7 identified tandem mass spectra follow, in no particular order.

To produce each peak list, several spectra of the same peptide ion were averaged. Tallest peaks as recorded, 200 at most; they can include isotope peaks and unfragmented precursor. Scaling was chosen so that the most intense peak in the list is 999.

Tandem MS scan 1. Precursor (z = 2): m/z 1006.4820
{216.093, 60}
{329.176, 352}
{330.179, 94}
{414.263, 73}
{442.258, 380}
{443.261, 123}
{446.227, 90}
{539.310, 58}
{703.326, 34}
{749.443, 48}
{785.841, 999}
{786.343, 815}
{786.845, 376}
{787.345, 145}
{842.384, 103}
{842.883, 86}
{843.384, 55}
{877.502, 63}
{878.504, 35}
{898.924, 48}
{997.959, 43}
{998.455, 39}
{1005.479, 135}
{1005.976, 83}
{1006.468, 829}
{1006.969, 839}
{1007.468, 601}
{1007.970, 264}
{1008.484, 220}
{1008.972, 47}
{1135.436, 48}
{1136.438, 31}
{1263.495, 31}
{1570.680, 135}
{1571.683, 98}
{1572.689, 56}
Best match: SQLLPPLQSDDDQEPSSR
Posterior probability: 0.90
Formula: C83H134N24O34 | Share of listed intensity explained: 94%
Fragment assignments: y14^2 785.84, p^2 M+1 1006.97, p^2 1006.47, y14^2 M+1 786.34, p^2 M+2 1007.47, b4 442.26, y14^2 M+2 786.85, b3 329.18, p^2 M+3 1007.97, y14^2 M+3 787.35, y14 1570.68, b4 M+1 443.26, y15^2 842.38, y14 M+1 1571.68, b3 M+1 330.18, y4 446.23, y15^2 M+1 842.88, a4 414.26, b8 877.50, b2 216.09, b5 539.31, y14 M+2 1572.69, y15^2 M+2 843.38, y10 1135.44, b7 749.44, y16^2 898.92, p-NH3^2 997.96, p-NH3^2 M+1 998.46, b8 M+1 878.50, y6 703.33, y11 1263.50, y10 M+1 1136.44

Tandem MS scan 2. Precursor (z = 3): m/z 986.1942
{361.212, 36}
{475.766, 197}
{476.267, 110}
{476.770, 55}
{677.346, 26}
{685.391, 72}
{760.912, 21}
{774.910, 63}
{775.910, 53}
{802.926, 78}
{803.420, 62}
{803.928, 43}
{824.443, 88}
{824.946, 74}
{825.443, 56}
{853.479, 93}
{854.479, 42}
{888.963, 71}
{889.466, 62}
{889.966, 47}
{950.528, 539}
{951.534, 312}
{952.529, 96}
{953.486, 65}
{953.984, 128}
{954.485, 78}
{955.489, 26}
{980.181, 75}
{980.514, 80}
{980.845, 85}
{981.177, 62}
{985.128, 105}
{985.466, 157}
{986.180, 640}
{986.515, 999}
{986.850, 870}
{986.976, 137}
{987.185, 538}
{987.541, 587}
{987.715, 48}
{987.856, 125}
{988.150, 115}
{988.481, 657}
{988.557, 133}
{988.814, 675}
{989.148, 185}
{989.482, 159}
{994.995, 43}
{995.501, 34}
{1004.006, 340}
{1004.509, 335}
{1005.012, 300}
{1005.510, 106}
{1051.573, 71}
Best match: TKPLHWLSGNFAPVVEETPPAPNLSVR
Posterior probability: 0.90
Formula: C136H210N36O38 | Share of listed intensity explained: 69%
Fragment assignments: p^3 M+1 986.52, p^3 M+2 986.85, p^3 986.18, y9 950.53, p^3 M+3 987.19, b18^2 1004.01, b18^2 M+1 1004.51, y9 M+1 951.53, b18^2 M+2 1005.01, y9^2 475.77, b17^2 M+1 953.98, y9^2 M+1 476.27, b18^2 M+3 1005.51, y9 M+2 952.53, y8 853.48, b15^2 824.44, p-H2O^3 M+2 980.85, p-H2O^3 M+1 980.51, b17^2 M+2 954.49, y15^2 802.93, p-H2O^3 980.18, b15^2 M+1 824.95, y6 685.39, y10 1051.57, b16^2 888.96, b17^2 953.49, b14^2 774.91, y15^2 M+1 803.42, p-H2O^3 M+3 981.18, b16^2 M+1 889.47, b15^2 M+2 825.44, y9^2 M+2 476.77, b16^2 M+2 889.97, y15^2 M+2 803.93, b18-H2O^2 995.00, y8 M+1 854.48, y3 361.21, b18-H2O^2 M+1 995.50

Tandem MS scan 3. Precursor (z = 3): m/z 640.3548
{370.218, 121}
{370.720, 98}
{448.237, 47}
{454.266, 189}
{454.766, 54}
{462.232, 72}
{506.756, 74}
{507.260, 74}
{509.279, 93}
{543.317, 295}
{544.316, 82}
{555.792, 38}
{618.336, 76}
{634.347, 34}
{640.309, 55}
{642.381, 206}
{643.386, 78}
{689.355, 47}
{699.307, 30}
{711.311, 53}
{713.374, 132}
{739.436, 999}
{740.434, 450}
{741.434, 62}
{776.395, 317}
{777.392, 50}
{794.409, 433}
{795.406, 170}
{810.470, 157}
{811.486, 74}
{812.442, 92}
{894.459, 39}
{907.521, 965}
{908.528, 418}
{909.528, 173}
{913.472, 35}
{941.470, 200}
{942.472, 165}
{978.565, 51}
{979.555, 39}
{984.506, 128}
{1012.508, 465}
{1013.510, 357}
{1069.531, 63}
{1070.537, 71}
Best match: RPAPSPTSFAPAPVVAPTR
Posterior probability: 0.90
Formula: C87H139N25O24 | Share of listed intensity explained: 91%
Fragment assignments: y7 739.44, y9 907.52, b10 1012.51, y7 M+1 740.43, b8 794.41, y9 M+1 908.53, b10 M+1 1013.51, b8-H2O 776.40, y5 543.32, y6 642.38, b9 941.47, y9^2 454.27, y9 M+2 909.53, b8 M+1 795.41, b9 M+1 942.47, y8 810.47, a10 984.51, y7^2 370.22, y7^2 M+1 370.72, b5 509.28, y5 M+1 544.32, y6 M+1 643.39, b10^2 506.76, y8 M+1 811.49, b10^2 M+1 507.26, b9-H2O^2 462.23, y7 M+2 741.43, y9^2 M+1 454.77, y10 978.57, b8-H2O M+1 777.39, y10 M+1 979.56, a9 913.47, p-H2O^3 634.35

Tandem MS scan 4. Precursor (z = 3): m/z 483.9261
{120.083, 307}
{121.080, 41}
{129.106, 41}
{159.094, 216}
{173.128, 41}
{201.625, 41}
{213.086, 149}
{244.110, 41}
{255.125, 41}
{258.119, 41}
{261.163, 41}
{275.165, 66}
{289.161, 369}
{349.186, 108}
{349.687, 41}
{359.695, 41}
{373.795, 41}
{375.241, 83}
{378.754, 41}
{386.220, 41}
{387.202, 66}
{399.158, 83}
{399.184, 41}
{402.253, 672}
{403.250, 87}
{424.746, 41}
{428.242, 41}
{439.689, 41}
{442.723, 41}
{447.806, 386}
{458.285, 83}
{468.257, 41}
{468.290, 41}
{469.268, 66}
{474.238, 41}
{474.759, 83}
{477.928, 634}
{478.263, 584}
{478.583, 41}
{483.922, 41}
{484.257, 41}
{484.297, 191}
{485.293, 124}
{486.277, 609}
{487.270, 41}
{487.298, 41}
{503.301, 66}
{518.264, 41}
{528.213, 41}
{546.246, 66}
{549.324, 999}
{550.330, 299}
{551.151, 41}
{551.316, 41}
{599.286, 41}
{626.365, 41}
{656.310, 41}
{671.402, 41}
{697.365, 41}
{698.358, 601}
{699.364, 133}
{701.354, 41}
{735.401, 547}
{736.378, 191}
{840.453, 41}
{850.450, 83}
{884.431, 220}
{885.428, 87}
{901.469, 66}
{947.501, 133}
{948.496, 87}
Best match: QFKVPDWFLNR
Posterior probability: 0.99
Formula: C70H100N18O16 | Share of listed intensity explained: 77%
Fragment assignments: y4 549.32, y3 402.25, p-H2O^3 477.93, b4-NH3 486.28, b6-NH3 698.36, p-H2O^3 M+1 478.26, y5 735.40, y2 289.16, F immonium 120.08, y4 M+1 550.33, b7-NH3 884.43, W immonium 159.09, internal PD 213.09, b6-NH3 M+1 699.36, y7 947.50, b6-H2O^2 349.19, y3 M+1 403.25, b7-NH3 M+1 885.43, y7 M+1 948.50, internal FKV 375.24, y6 850.45, y4^2 275.17, b3-NH3 387.20, b4 503.30, internal PDWF 546.25, b7 901.47, y3^2 201.63, b2-H2O 258.12, internal FL 261.16, b6-H2O^2 M+1 349.69, y5-NH3^2 359.70, b3-H2O 386.22, b7-NH3^2 442.72, y7^2 474.24, b6-H2O 697.37

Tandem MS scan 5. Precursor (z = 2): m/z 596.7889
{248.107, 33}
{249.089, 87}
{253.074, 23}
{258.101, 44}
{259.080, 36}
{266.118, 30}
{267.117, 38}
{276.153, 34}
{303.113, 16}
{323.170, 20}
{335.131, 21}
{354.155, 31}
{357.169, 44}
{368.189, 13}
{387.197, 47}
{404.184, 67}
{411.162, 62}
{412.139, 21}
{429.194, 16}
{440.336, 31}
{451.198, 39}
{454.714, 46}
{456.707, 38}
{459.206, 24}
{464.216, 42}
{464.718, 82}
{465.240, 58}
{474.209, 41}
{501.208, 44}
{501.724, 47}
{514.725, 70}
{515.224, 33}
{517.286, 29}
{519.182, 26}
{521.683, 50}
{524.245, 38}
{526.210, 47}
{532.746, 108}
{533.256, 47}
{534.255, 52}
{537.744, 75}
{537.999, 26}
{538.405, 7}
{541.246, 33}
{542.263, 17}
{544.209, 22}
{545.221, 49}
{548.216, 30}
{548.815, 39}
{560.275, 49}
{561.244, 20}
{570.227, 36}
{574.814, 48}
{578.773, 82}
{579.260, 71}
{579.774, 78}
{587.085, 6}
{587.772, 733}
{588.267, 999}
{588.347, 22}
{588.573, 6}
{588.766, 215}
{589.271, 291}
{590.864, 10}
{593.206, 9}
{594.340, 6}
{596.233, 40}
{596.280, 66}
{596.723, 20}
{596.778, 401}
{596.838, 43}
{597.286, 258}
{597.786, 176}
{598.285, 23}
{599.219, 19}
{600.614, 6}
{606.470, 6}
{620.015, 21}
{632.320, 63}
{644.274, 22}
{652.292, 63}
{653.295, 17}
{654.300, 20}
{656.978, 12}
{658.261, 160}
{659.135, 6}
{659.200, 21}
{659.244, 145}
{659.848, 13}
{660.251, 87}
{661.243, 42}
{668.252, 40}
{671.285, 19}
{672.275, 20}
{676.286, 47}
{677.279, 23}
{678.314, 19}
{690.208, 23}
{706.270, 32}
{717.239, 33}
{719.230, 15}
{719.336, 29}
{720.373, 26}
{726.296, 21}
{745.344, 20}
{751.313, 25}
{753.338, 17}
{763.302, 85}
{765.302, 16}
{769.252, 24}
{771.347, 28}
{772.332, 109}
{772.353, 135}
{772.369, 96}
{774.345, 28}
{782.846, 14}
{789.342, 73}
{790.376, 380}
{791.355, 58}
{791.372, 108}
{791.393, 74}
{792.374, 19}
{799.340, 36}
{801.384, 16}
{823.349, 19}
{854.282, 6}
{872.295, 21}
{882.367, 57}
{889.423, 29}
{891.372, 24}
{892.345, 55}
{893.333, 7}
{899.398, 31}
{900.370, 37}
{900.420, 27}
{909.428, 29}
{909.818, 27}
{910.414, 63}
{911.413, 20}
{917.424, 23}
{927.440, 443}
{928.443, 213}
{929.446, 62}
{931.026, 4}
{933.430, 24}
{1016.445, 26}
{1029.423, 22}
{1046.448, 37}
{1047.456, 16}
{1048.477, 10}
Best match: QHHASDLQEK
Posterior probability: 0.99
Formula: C49H77N17O18 | Share of listed intensity explained: 66%
Fragment assignments: p-NH3^2 588.27, p-H2O^2 587.77, y8 927.44, p^2 596.78, y7 790.38, p-NH3^2 M+2 589.27, p^2 M+1 597.29, p-NH3^2 M+1 588.77, y8 M+1 928.44, p^2 M+2 597.79, b6-H2O 658.26, b6-NH3 659.24, b7-NH3 772.33, y7 M+1 791.37, y9^2 532.75, y7-H2O 772.37, b6-NH3 M+1 660.25, b2-NH3 249.09, b7 789.34, b9-H2O^2 514.73, y5 632.32, y8-NH3 910.41, y8 M+2 929.45, y9^2 M+1 533.26, b6 676.29, internal DLQ 357.17, internal QE 258.10, b6-NH3 M+2 661.24, y8^2 464.22, b4 474.21, y9-NH3^2 524.25, b8-NH3 900.37, b9 1046.45, y2 276.15, b2-H2O 248.11, b9-H2O^2 M+1 515.22, b8-H2O 899.40, b2 266.12, y4 517.29, y6 719.34, y8-H2O 909.43, b7-H2O 771.35, b8^2 459.21, p^2 M+3 598.29, b6 M+1 677.28, b8 917.42, b9-NH3 1029.42, b5-NH3 544.21, b5 561.24, y8-NH3 M+1 911.41, y7 M+2 792.37, b9 M+1 1047.46

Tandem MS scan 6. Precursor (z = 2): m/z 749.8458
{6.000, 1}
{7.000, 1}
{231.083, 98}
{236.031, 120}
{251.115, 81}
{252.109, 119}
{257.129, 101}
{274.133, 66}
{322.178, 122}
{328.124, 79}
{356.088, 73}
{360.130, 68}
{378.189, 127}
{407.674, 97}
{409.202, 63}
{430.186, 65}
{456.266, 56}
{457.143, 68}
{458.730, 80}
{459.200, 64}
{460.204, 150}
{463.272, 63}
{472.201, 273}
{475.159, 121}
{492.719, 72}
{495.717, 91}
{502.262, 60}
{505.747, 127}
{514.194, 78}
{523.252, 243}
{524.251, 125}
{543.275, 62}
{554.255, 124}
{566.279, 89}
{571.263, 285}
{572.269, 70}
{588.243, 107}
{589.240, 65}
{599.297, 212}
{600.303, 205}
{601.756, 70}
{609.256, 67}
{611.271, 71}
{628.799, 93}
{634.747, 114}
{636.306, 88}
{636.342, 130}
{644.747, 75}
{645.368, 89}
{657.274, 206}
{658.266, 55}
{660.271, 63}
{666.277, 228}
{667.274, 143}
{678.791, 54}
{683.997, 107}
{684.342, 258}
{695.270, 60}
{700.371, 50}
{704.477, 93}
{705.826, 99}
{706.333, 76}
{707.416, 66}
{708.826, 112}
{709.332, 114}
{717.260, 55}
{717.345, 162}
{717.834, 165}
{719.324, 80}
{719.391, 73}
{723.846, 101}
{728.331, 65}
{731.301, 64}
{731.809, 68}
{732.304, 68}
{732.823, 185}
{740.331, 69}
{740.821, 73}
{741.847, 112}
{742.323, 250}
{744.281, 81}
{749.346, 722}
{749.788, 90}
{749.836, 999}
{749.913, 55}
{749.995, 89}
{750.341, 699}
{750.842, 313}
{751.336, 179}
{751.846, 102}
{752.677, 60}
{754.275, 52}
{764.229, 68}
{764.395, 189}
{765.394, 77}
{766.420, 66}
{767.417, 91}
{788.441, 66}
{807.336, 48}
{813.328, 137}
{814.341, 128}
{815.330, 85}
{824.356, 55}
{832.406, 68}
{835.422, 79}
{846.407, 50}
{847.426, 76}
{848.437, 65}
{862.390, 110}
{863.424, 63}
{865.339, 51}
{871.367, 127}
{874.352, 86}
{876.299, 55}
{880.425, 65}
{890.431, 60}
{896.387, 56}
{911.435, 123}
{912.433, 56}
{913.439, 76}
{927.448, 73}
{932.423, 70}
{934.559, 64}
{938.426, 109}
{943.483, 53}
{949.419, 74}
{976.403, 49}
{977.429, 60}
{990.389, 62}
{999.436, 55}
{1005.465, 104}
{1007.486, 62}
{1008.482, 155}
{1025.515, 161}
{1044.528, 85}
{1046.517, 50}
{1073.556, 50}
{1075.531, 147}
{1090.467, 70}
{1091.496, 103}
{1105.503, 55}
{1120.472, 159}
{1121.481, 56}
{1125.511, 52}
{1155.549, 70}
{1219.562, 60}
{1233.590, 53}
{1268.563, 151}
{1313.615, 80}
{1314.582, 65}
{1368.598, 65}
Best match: TEEDLM[Oxidation]QINSFR
Posterior probability: 0.90
Formula: C62H99N17O24S | Share of listed intensity explained: 28%
Fragment assignments: p^2 749.84, p^2 M+1 750.34, p^2 M+2 750.84, y4 523.25, y6 764.40, p^2 M+3 751.34, p-CH4SO^2 717.83, y10 1268.56, y9-CH4SO 1075.53, y5 636.34, y4 M+1 524.25, y7 911.44, y2 322.18, b4 475.16, b5 588.24, y6 M+1 765.39, y7-CH4SO 847.43, p-H2O^2 740.82, b9 1090.47, b4-H2O 457.14, b3 360.13, b5 M+1 589.24, y7-CH4SO M+1 848.44, y3 409.20, y8-NH3 1007.49, y7 M+1 912.43, b6-H2O 717.26, b8 976.40

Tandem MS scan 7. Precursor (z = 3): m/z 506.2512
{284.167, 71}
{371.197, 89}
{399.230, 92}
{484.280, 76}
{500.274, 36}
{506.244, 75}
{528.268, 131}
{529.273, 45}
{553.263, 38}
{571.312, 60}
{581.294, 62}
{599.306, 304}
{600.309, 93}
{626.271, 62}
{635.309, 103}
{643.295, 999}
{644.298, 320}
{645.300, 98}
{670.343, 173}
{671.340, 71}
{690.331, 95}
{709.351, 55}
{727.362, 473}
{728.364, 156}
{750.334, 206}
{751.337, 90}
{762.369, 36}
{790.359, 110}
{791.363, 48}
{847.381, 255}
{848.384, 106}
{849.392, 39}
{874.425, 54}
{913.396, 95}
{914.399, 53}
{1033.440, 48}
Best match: RLEEDFGADLSHK
Posterior probability: 0.99
Formula: C65H101N19O23 | Share of listed intensity explained: 85%
Fragment assignments: b5 643.30, y7 727.36, b5 M+1 644.30, y5 599.31, b7 847.38, y6 670.34, y7 M+1 728.36, b4 528.27, b6 790.36, b7 M+1 848.38, b5 M+2 645.30, y5 M+1 600.31, b3 399.23, y3 371.20, y4 484.28, p^3 506.24, y2 284.17, y6 M+1 671.34, y5-H2O 581.29, b5-NH3 626.27, y7-H2O 709.35, y8 874.43, b6 M+1 791.36, b9 1033.44, b4 M+1 529.27, b7 M+2 849.39, a4 500.27, a6 762.37

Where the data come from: Sample origin: Zea mays. MS/MS fragmentation: CID.